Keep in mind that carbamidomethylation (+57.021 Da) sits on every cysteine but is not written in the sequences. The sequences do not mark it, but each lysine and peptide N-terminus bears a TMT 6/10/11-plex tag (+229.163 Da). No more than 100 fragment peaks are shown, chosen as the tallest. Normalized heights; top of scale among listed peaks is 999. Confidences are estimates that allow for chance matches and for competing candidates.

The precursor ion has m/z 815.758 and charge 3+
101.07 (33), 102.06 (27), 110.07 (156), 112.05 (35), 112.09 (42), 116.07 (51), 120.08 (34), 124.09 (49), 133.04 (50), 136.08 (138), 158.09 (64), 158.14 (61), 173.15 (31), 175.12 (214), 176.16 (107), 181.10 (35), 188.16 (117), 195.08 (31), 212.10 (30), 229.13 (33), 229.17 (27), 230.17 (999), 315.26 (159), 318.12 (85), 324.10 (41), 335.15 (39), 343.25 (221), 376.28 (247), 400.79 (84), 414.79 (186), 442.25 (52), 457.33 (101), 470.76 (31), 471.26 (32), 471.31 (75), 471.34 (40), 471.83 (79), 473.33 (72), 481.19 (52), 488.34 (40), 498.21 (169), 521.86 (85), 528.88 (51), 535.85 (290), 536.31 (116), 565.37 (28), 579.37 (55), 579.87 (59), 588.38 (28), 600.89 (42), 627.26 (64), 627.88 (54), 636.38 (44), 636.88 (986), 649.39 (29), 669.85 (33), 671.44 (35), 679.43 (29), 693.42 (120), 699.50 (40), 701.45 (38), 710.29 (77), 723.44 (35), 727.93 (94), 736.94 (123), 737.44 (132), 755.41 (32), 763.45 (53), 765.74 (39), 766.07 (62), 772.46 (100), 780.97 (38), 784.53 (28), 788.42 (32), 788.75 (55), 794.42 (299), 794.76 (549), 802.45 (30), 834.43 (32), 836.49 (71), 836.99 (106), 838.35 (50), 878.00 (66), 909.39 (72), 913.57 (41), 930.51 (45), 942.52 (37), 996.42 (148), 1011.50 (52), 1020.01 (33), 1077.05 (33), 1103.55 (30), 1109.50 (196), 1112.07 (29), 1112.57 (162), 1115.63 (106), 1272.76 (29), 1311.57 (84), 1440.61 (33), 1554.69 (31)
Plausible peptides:
#1 IQKLESDISAQM[+15.9949]EYCR - 0.99
Elemental formula: C98[13C]8H175N25[15N]2O34S2 | Monoisotopic mass: 2444.2445 Da | Share of listed intensity explained: 67% | Source protein: Fibrinogen beta chain (Fgb, Q8K0E8) | Organism: Mus musculus | Observed mass: 2444.252 Da | Residues whose order the peaks leave open: none
Ions assigned: {"175.12": "y1", "335.15": "y2", "498.21": "y3", "627.26": "y4", "343.25": "b1", "471.31": "b2", "414.79": "b3++", "471.34": "b4++", "535.85": "b5++", "579.37": "b6++", "1272.76": "b7", "636.88": "b7++", "693.42": "b8++", "736.94": "b9++", "772.46": "b10++", "836.49": "b11++", "158.09": "y1-NH3", "318.12": "y2-NH3", "481.19": "y3-NH3", "710.29": "y5-CH4SO", "838.35": "y6-CH4SO", "909.39": "y7-CH4SO", "996.42": "y8-CH4SO", "1109.50": "y9-CH4SO", "1311.57": "y11-CH4SO", "1440.61": "y12-CH4SO", "627.88": "b7-H2O++", "727.93": "b9-H2O++", "763.45": "b10-H2O++", "315.26": "a1", "794.42": "precursor-CH4SO+++", "101.07": "imm(Q)", "102.06": "imm(E)", "112.09": "imm(R-NH3)", "133.04": "imm(C(cam))", "136.08": "imm(Y)", "230.17": "whole tag", "579.87": "b6++ isotope", "737.44": "b9++ isotope", "794.76": "precursor-CH4SO+++ isotope", "836.99": "b11++ isotope"}

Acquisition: Sample organism: Mus musculus. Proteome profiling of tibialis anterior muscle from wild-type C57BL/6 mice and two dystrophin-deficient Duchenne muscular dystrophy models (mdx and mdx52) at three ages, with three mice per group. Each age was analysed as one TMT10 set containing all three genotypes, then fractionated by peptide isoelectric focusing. Muscle cryosections lysed in SDS, filter-aided digestion with trypsin, TMT10plex labelling, IPG-IEF pH 3.7-4.9 peptide fractionation; nanoLC C18 with DMSO/formic acid gradient, Q Exactive data-dependent top-5 HCD. The sample: strain: C57BL/6 background; material: tibialis anterior muscle; health: mixed: healthy and Duchenne muscular dystrophy models; multiplexed genotypes: wild type, mdx, mdx52 (3 mice each); fraction: IEF fraction 64. Protein digestion was performed with trypsin. Fragmentation by HCD; spectra measured on Q Exactive.